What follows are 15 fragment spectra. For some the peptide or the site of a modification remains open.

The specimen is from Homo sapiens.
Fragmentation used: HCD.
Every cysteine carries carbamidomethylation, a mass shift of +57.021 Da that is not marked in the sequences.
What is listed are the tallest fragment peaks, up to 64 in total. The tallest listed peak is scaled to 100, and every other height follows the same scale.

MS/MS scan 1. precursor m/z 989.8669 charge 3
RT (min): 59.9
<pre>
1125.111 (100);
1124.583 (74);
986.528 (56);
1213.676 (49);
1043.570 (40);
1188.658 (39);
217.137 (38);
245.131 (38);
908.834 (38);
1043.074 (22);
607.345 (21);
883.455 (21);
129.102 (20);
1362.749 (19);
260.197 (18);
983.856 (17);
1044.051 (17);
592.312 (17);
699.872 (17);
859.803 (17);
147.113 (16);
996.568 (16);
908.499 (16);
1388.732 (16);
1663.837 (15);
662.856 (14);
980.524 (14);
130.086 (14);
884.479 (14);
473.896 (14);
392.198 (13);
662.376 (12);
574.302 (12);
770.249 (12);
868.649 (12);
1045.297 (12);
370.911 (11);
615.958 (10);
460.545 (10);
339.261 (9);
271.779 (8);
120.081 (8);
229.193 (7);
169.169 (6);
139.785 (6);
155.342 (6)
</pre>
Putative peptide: MLFSLKYLGMTLVEQPKGEELSAAAIK (confidence 90%)
Mods: none
Calculated mass: 2966.5861 Da
Explained intensity: 64%
Bonds covered: 10 of 26
Taxon: Homo sapiens
Neutral mass: 2966.579 Da
Stretches of unproven order: M1-L2, S4-L5, G9-L12, V13-Q15, P16-A25
Fragment ions: 1124.58 y21(2+), 986.53 y19(2+), 1213.68 y12, 1043.57 y20(2+) isotope, 1188.66 y22(2+), 217.14 a2, 245.13 b2, 908.83 y25(3+) isotope, 1043.07 y20(2+), 607.35 y12(2+), 129.10 y1-H2O, 260.20 y2, 983.86 p-H2O(3+), 592.31 b5, 699.87 b12(2+), 147.11 y1, 996.57 b8, 908.50 y25(3+), 662.86 y13-NH3(2+), 130.09 y1-NH3, 392.20 b3, 662.38 y13-H2O(2+), 574.30 b5-H2O, 120.08 F immonium

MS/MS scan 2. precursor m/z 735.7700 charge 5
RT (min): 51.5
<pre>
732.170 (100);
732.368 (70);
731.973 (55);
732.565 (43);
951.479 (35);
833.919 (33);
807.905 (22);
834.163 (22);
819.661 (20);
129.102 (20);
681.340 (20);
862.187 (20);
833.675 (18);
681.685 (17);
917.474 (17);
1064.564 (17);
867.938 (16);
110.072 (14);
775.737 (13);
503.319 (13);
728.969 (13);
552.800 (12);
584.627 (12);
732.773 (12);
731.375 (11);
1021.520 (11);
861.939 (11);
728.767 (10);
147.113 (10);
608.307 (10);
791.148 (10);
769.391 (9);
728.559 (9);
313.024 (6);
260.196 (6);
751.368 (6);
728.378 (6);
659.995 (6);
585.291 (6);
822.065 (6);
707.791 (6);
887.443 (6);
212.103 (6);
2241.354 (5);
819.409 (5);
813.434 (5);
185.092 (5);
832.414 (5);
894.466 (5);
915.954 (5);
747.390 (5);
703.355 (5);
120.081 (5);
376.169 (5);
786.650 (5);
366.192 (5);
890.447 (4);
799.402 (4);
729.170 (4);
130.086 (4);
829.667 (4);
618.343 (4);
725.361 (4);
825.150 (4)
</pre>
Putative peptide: [Carbamyl]-M[Oxidation]KQTIGNSCGTIGLIHAVANNQDKLGFEDGSVLK (confidence 90%)
Mods: carbamylation on the N-terminus and oxidation on M1
Calculated mass: 3673.8192 Da
Explained intensity: 50%
Bonds covered: 13 of 33
Taxon: Homo sapiens
Neutral mass: 3673.814 Da
Stretches of unproven order: M1-T11, G13-I15, H16-A17, A19-K24, G30-V32
Fragment ions: 732.17 p-H2O(5+), 732.37 p-NH3(5+), 732.57 p-NH3(5+) isotope, 951.48 y9, 129.10 y1-H2O, 681.34 y19(3+), 917.47 y17(2+), 1064.56 y10, 867.94 y16(2+), 110.07 H immonium, 775.74 y22(3+), 503.32 y5, 732.77 p-NH3(5+) 2nd isotope, 1021.52 y19(2+), 147.11 y1, 260.20 y2, 813.43 y23(3+), 894.47 y8, 747.39 y7, 120.08 F immonium, 130.09 y1-NH3, 618.34 y6

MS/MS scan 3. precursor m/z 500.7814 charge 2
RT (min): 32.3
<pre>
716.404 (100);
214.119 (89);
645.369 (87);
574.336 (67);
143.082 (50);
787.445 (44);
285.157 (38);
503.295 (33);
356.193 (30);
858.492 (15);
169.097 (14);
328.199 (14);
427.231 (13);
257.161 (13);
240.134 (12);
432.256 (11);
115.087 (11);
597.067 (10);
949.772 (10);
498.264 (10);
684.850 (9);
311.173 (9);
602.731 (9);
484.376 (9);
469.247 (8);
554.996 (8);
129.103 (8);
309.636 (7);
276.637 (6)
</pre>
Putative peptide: AAAAAAAAAVSR (confidence 85%)
Mods: none
Calculated mass: 999.5461 Da
Explained intensity: 82%
Bonds covered: 7 of 11
Neutral mass: 999.548 Da
Stretches of unproven order: A9-R12
Fragment ions: 716.40 y8, 214.12 b3, 645.37 y7, 574.34 y6, 143.08 b2, 787.45 y9, 285.16 b4, 503.30 y5, 356.19 b5, 328.20 a5, 427.23 b6, 257.16 a4, 432.26 y4, 115.09 a2, 498.26 b7

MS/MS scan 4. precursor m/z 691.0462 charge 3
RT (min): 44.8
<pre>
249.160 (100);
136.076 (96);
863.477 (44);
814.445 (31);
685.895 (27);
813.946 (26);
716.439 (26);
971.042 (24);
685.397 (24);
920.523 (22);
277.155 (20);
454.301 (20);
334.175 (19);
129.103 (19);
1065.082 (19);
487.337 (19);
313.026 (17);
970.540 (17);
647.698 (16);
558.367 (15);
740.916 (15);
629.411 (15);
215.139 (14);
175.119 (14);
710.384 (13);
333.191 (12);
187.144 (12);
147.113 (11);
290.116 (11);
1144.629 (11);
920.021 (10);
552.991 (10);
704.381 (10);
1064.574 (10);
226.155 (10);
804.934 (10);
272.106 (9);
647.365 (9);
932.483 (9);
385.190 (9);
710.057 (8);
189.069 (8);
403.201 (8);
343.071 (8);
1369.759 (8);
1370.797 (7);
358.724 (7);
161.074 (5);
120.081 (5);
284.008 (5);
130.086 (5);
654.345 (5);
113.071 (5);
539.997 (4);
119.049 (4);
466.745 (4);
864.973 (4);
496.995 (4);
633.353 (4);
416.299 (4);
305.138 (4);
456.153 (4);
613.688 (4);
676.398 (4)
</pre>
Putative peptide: MTLVEQPKGEELSAAAIKR (confidence 99%)
Mods: none
Calculated mass: 2070.1143 Da
Explained intensity: 42%
Bonds covered: 12 of 18
Taxon: Homo sapiens
Neutral mass: 2070.117 Da
Stretches of unproven order: E5-Q6, P7-K8, G9-L12, I17-K18
Fragment ions: 863.48 y16(2+), 814.45 y15(2+) isotope, 685.90 y13(2+) isotope, 813.95 y15(2+), 716.44 y7, 971.04 y18(2+) isotope, 685.40 y13(2+), 920.52 y17(2+) isotope, 487.34 y4, 970.54 y18(2+), 647.70 y18(3+) isotope, 558.37 y5, 740.92 y14-NH3(2+), 629.41 y6, 175.12 y1, 1144.63 y11, 920.02 y17(2+), 804.93 y15-H2O(2+), 647.37 y18(3+), 1369.76 y13, 358.72 y7(2+), 654.35 int. PKGEEL, 416.30 y3, 676.40 y13-H2O(2+)

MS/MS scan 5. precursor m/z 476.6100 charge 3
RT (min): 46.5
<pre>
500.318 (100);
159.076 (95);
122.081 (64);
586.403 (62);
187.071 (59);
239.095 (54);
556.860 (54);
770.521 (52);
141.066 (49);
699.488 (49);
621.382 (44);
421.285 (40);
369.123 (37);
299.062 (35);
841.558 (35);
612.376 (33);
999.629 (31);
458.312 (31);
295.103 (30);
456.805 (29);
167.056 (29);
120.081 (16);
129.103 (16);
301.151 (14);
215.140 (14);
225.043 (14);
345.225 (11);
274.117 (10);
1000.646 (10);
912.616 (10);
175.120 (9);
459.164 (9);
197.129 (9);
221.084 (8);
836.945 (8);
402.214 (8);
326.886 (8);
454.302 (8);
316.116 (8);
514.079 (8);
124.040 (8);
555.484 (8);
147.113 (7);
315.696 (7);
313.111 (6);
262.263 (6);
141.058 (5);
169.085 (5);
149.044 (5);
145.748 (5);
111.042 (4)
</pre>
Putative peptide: GEELSAAAIKRIVA (confidence 99%)
Mods: none
Calculated mass: 1426.8144 Da
Explained intensity: 58%
Bonds covered: 9 of 13
Taxon: Homo sapiens
Neutral mass: 1426.808 Da
Stretches of unproven order: G1-E2, R11-A14
Fragment ions: 500.32 y10(2+), 159.08 a2, 586.40 y5, 187.07 b2, 556.86 y11(2+), 770.52 y7, 699.49 y6, 621.38 y12(2+), 421.29 y8(2+), 841.56 y8, 612.38 y12-H2O(2+), 999.63 y10, 458.31 y4, 456.81 y9(2+), 301.15 int. SAAA, 316.12 b3

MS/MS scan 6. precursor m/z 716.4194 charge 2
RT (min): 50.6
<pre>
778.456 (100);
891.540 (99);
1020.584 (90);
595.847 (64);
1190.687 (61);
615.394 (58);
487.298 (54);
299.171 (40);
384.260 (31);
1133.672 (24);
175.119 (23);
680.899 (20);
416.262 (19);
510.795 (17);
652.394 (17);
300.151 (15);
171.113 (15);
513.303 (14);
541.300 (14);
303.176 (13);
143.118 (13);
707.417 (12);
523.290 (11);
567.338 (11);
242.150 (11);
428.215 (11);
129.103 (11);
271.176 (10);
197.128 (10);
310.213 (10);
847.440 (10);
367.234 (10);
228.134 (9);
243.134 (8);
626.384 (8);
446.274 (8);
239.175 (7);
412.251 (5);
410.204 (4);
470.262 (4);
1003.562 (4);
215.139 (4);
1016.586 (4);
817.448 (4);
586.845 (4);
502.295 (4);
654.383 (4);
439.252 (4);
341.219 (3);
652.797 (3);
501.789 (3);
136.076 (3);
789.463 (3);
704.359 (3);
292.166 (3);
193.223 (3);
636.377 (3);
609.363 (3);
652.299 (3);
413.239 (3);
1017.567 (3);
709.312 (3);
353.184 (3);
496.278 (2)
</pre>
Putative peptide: AGIGLELYKAIQR (confidence 99%)
Mods: none
Calculated mass: 1430.8245 Da
Explained intensity: 88%
Bonds covered: 12 of 12
Taxon: Homo sapiens
Neutral mass: 1430.824 Da
Stretches of unproven order: none
Fragment ions: 778.46 y6, 891.54 y7, 1020.58 y8, 595.85 y10(2+), 1190.69 y10, 615.39 y5, 487.30 y4, 299.17 b4, 384.26 a5, 1133.67 y9, 175.12 y1, 680.90 y12(2+), 416.26 y3, 510.80 y8(2+), 652.39 y11(2+), 171.11 int. GI, 513.30 a6, 541.30 b6, 303.18 y2, 143.12 int. GI-CO, 707.42 p-H2O(2+), 523.29 b6-H2O, 567.34 y9(2+), 242.15 b3, 271.18 a4, 228.13 int. GIG, 243.13 int. LE, 626.38 a7, 446.27 y7(2+), 412.25 b5, 1003.56 y8-NH3, 215.14 int. LE-CO, 1016.59 b10, 817.45 b8, 586.85 y10-H2O(2+), 502.30 y8-H2O(2+) isotope, 654.38 b7, 341.22 int. GIGL, 501.79 y8-H2O(2+), 136.08 Y immonium, 292.17 int. YK, 636.38 b7-H2O, 413.24 int. IGLE

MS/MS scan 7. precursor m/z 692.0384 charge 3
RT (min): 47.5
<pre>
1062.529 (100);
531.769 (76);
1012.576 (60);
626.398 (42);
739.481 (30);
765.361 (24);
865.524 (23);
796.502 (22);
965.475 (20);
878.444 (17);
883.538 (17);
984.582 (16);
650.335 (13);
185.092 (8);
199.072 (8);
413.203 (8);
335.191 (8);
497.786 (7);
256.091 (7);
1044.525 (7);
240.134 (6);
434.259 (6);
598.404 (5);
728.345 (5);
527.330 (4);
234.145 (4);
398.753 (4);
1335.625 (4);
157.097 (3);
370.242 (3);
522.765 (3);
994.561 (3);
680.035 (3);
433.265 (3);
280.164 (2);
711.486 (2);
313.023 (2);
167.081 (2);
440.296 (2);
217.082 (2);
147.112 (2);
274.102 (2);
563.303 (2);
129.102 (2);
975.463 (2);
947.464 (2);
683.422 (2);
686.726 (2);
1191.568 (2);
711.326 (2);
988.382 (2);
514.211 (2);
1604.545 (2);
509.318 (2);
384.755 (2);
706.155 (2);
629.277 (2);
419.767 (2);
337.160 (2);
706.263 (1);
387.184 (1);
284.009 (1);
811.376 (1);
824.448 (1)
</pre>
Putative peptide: VRLASVLGSEPSLDSEVTSK (confidence 99%)
Mods: none
Calculated mass: 2073.0954 Da
Explained intensity: 93%
Bonds covered: 16 of 19
Taxon: Homo sapiens
Neutral mass: 2073.093 Da
Stretches of unproven order: V1-A4
Fragment ions: 1062.53 y10, 531.77 y10(2+), 1012.58 b10, 626.40 b6, 739.48 b7, 765.36 y7, 865.52 b9-H2O, 796.50 b8, 965.48 y9, 878.44 y8, 883.54 b9, 984.58 a10, 650.34 y6, 185.09 int. PS, 199.07 int. SE-H2O, 413.20 int. PSLD, 335.19 y3, 497.79 b10-H2O(2+), 256.09 int. GSE-H2O, 1044.53 y10-H2O, 434.26 y4, 598.40 a6, 527.33 b5, 234.15 y2, 398.75 b8(2+), 1335.63 y13, 157.10 int. PS-CO, 370.24 b7(2+), 522.77 y10-H2O(2+), 994.56 b10-H2O, 433.27 b9-H2O(2+), 711.49 a7, 167.08 int. PS-H2O, 440.30 b4, 217.08 int. SE, 147.11 y1, 274.10 int. GSE, 563.30 y5, 129.10 y1-H2O, 947.46 y9-H2O, 1191.57 y11, 509.32 b5-H2O, 629.28 int. PSLDSE, 387.18 int. LGSE

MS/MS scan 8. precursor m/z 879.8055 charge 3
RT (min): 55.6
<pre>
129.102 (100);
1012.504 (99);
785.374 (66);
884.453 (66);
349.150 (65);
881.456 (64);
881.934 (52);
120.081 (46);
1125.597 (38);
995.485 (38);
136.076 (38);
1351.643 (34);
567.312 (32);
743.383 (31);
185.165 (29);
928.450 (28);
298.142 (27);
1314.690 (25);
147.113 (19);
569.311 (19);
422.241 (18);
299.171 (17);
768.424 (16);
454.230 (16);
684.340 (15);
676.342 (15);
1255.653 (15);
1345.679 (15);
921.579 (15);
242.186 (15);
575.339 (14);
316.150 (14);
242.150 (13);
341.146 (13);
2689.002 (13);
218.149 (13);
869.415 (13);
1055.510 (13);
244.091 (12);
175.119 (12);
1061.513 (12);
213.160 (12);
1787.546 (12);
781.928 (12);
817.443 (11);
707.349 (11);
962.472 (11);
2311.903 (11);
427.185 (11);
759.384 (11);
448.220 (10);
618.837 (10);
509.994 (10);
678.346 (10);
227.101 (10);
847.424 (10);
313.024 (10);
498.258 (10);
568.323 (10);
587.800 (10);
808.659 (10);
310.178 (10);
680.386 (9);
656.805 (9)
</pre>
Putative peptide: LKPENLLIDQQGYIQVTDFGFAK (confidence 70%) or LKPENLLIDQQGYLQVTDFGFAK (confidence 30%)
Neutral mass: 2636.395 Da
Fragment ions, assuming the first: 129.10 y1-H2O, 1012.50 y9, 884.45 y8, 349.15 int. QGY, 120.08 F immonium, 1125.60 y10, 995.49 y9-NH3, 136.08 Y immonium, 567.31 int. PENLL, 298.14 int. VTD-H2O, 147.11 y1, 569.31 y5, 422.24 y4, 454.23 int. PENL, 684.34 y6, 1345.68 y12, 921.58 b8, 242.19 b2, 316.15 int. VTD, 341.15 int. PEN, 218.15 y2

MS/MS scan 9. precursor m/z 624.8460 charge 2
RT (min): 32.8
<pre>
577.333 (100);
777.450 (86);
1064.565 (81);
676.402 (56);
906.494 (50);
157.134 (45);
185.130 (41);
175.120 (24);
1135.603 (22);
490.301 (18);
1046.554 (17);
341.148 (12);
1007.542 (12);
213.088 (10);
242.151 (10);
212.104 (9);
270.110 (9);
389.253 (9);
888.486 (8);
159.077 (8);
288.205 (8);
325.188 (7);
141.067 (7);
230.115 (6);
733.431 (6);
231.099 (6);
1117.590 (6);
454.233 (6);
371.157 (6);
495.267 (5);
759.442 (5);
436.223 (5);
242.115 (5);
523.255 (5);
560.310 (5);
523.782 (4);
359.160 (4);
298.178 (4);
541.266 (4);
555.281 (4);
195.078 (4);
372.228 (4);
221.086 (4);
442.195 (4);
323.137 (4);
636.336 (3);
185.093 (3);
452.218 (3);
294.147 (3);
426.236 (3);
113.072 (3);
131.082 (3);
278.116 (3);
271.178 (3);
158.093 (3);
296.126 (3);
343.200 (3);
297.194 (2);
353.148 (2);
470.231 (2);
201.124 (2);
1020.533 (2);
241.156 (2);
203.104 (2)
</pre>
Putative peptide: IAGTETVSTTLR (confidence 99%)
Mods: none
Calculated mass: 1247.6721 Da
Explained intensity: 87%
Bonds covered: 11 of 11
Taxon: Homo sapiens
Neutral mass: 1247.677 Da
Stretches of unproven order: none
Fragment ions: 577.33 y5, 777.45 y7, 1064.57 y10, 676.40 y6, 906.49 y8, 157.13 a2, 185.13 b2, 175.12 y1, 1135.60 y11, 490.30 y4, 1046.55 y10-H2O, 1007.54 y9, 213.09 int. TE-H2O, 242.15 b3, 212.10 int. AGT-H2O, 389.25 y3, 888.49 y8-H2O, 159.08 int. GT, 288.21 y2, 325.19 b4-H2O, 141.07 int. GT-H2O, 230.12 int. AGT, 231.10 int. TE, 1117.59 y11-H2O, 454.23 b5-H2O, 495.27 y9-H2O(2+), 759.44 y7-H2O, 560.31 y5-NH3, 523.78 y10-H2O(2+), 359.16 int. AGTE, 555.28 b6-H2O, 372.23 y3-NH3, 185.09 int. TT-H2O, 131.08 int. GT-CO, 271.18 y2-NH3, 158.09 y1-NH3, 343.20 b4, 201.12 int. TV, 203.10 int. TT

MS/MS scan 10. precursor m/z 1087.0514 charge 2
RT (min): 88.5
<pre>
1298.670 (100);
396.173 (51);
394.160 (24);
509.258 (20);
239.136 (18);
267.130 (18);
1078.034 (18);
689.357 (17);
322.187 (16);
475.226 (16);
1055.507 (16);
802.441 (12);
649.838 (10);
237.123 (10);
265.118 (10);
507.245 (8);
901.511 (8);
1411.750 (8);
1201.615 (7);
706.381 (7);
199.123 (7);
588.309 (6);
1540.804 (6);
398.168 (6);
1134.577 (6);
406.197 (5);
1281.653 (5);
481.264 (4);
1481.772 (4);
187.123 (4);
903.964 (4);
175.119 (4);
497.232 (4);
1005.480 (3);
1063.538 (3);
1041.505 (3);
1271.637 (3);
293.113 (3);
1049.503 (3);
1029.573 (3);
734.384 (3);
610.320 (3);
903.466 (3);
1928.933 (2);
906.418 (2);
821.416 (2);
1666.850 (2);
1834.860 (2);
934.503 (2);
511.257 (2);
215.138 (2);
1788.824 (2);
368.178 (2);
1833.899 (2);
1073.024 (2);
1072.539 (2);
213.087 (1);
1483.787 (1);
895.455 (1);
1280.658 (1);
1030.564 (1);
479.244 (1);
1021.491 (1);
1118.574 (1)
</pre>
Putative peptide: PERSYELPDGQVITIGNER (confidence 99%)
Mods: none
Calculated mass: 2172.0811 Da
Explained intensity: 50%
Bonds covered: 11 of 18
Taxon: Homo sapiens
Neutral mass: 2172.088 Da
Stretches of unproven order: P1-Y5, D9-G10, G16-E18
Fragment ions: 1298.67 y12, 1078.03 p-H2O(2+), 689.36 y6, 475.23 y4, 802.44 y7, 649.84 y12(2+), 265.12 int. YE-CO, 901.51 y8, 1411.75 y13, 1201.62 y11, 706.38 y13(2+), 588.31 y5, 1540.80 y14, 398.17 int. PDGQ, 406.20 int. YEL, 1281.65 y12-NH3, 175.12 y1, 497.23 int. PDGQV, 293.11 int. YE, 1029.57 y9, 610.32 int. PDGQVI, 215.14 int. IT, 213.09 int. PD, 1280.66 y12-H2O

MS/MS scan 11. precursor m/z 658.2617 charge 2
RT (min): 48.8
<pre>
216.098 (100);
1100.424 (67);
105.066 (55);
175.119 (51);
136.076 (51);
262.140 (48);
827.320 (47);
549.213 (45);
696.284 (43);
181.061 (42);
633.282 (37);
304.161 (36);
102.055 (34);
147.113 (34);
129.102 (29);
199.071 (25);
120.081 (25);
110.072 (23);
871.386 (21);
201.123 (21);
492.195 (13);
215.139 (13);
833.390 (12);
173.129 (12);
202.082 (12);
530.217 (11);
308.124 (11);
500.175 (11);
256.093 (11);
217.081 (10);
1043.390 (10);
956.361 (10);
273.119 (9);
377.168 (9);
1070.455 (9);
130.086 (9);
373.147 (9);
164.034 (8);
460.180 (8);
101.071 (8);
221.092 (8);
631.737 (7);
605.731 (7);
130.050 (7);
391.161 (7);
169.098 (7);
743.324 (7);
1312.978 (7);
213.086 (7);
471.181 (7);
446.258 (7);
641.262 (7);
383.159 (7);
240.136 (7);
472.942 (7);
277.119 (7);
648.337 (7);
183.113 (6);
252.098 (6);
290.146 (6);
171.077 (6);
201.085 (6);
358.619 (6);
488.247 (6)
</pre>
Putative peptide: SQGSEMFGDDDK (confidence 99%)
Mods: none
Calculated mass: 1314.5034 Da
Explained intensity: 50%
Bonds covered: 10 of 11
Taxon: Homo sapiens
Neutral mass: 1314.509 Da
Stretches of unproven order: S1-Q2
Fragment ions: 216.10 b2, 1100.42 y10, 262.14 y2, 827.32 y7, 549.21 y5, 696.28 y6, 102.06 E immonium, 147.11 y1, 129.10 y1-H2O, 199.07 b2-NH3, 120.08 F immonium, 492.20 y4, 256.09 b3-NH3, 217.08 int. SE, 1043.39 y9, 956.36 y8, 273.12 b3, 377.17 y3, 130.09 y1-NH3, 101.07 Q immonium, 605.73 y11-H2O(2+), 471.18 b5-H2O

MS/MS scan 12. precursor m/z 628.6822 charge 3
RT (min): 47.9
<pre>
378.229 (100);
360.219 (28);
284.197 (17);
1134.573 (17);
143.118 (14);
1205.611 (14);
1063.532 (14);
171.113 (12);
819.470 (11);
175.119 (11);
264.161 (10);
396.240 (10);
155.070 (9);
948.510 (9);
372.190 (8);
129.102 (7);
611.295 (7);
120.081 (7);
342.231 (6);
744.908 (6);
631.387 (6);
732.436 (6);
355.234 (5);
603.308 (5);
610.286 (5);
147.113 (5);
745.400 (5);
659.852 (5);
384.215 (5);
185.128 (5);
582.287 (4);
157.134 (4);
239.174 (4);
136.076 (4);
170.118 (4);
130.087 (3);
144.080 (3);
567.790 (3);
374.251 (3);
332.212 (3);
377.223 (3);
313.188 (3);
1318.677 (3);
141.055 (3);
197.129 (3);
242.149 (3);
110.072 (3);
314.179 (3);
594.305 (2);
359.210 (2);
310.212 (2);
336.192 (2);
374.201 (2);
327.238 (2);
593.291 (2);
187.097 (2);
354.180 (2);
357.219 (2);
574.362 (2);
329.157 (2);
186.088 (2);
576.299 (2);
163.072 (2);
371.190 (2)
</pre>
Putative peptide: [Acetyl]-APGKGILAADESTGSIAKR (confidence 98%)
Mods: acetylation on the N-terminus
Calculated mass: 1883.0112 Da
Explained intensity: 31%
Bonds covered: 12 of 18
Taxon: Homo sapiens
Neutral mass: 1883.025 Da
Stretches of unproven order: A1-K4, G5-I6, S15-I16, A17-K18
Fragment ions: 284.20 int. GIL, 1134.57 y11, 1205.61 y12, 1063.53 y10, 819.47 y8, 175.12 y1, 948.51 y9, 744.91 y15(2+), 631.39 y6, 732.44 y7, 355.23 int. GILA, 603.31 y12(2+), 659.85 y13(2+), 567.79 y11(2+), 374.25 y3, 594.31 y12-H2O(2+), 357.22 y3-NH3, 574.36 y5, 371.19 int. LAAD

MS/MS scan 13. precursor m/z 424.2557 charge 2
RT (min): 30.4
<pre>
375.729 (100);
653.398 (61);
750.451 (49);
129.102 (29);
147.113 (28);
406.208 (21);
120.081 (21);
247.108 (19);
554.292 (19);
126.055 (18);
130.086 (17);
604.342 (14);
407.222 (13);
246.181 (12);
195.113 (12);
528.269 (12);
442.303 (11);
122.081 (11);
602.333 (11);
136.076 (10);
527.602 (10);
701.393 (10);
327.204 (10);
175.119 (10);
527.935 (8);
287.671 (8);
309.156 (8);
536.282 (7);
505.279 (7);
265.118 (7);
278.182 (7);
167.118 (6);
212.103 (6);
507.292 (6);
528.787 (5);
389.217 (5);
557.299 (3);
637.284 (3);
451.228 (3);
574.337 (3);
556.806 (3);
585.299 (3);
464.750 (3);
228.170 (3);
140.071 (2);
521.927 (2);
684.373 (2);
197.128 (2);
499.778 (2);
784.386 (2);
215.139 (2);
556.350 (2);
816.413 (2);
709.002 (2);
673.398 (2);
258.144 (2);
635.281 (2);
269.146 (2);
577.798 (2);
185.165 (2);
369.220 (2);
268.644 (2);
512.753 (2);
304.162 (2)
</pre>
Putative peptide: PPPNPVVK (confidence 99%)
Mods: none
Calculated mass: 846.4963 Da
Explained intensity: 64%
Bonds covered: 6 of 7
Taxon: Homo sapiens
Neutral mass: 846.497 Da
Stretches of unproven order: P5-V6
Fragment ions: 375.73 y7(2+), 653.40 y6, 750.45 y7, 129.10 y1-H2O, 147.11 y1, 406.21 b4, 130.09 y1-NH3, 604.34 int. PPNPVV, 246.18 y2, 195.11 b2, 442.30 y4, 602.33 b6, 701.39 b7, 327.20 y6(2+), 309.16 int. PPN, 505.28 int. PPNPV, 167.12 a2, 212.10 int. PN, 507.29 int. PNPVV, 574.34 a6, 585.30 b6-NH3, 228.17 y2-H2O, 684.37 b7-NH3, 197.13 int. PV, 556.35 y5

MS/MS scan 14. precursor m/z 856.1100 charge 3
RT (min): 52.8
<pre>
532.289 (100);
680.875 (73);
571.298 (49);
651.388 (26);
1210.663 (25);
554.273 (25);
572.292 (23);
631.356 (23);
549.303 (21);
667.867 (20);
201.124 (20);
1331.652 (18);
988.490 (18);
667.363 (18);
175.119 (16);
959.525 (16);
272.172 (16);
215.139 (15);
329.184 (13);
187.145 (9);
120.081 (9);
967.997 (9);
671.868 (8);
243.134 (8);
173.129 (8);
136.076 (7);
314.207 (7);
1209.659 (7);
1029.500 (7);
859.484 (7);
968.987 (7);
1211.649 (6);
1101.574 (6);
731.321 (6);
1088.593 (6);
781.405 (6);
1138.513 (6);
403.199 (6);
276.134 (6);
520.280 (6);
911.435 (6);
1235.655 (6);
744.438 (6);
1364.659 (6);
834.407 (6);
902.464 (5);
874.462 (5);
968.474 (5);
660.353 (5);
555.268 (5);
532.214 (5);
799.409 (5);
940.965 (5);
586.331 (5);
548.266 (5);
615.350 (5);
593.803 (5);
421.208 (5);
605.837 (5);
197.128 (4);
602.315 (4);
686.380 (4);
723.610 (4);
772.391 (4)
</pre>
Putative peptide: RFDGALNVDLTEFQTNLVPYPR isolated at M+1 (confidence 75%) or RFDGALNVDLTEFQ[Deamidated]TNLVPYPR (confidence 10%)
Neutral mass: 2565.308 Da (M+1 peak)
Fragment ions, assuming the first: 532.29 y4, 631.36 y5, 1331.65 b12, 988.49 b9, 175.12 y1, 959.53 y8, 272.17 y2, 329.18 int. TNL, 120.08 F immonium, 968.00 b17(2+), 136.08 Y immonium, 1101.57 b10, 911.44 b16(2+), 744.44 y6, 660.35 b6

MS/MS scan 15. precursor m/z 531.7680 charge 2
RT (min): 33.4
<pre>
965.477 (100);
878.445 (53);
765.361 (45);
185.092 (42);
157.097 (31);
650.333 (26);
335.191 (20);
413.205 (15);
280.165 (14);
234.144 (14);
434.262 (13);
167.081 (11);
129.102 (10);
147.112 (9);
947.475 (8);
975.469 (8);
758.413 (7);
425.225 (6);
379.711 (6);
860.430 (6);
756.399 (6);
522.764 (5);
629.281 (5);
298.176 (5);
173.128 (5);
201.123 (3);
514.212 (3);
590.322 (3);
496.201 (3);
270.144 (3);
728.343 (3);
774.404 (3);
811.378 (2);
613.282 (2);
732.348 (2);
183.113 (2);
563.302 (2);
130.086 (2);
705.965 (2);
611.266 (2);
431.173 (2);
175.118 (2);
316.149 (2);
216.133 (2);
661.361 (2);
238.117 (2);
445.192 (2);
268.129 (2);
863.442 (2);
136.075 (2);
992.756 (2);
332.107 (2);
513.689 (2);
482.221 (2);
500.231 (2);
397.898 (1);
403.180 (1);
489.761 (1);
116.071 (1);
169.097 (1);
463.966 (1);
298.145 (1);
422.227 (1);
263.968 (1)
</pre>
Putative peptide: PSLDSEVTSK (confidence 99%)
Mods: none
Calculated mass: 1061.5241 Da
Explained intensity: 85%
Bonds covered: 9 of 9
Taxon: Homo sapiens
Neutral mass: 1061.521 Da
Stretches of unproven order: none
Fragment ions: 965.48 y9, 878.45 y8, 765.36 y7, 185.09 b2, 157.10 a2, 650.33 y6, 335.19 y3, 413.21 b4, 280.17 b3-H2O, 234.14 y2, 434.26 y4, 167.08 b2-H2O, 129.10 y1-H2O, 147.11 y1, 947.48 y9-H2O, 860.43 y8-H2O, 522.76 p-H2O(2+), 629.28 b6, 298.18 b3, 173.13 int. SL-CO, 201.12 int. SL, 728.34 b7, 811.38 b8-H2O, 183.11 int. SL-H2O, 563.30 y5, 130.09 y1-NH3, 611.27 b6-H2O, 431.17 int. DSEV, 316.15 int. SLD, 216.13 y2-H2O, 445.19 int. LDSE, 332.11 int. DSE, 482.22 b5-H2O, 500.23 b5, 403.18 int. SLDS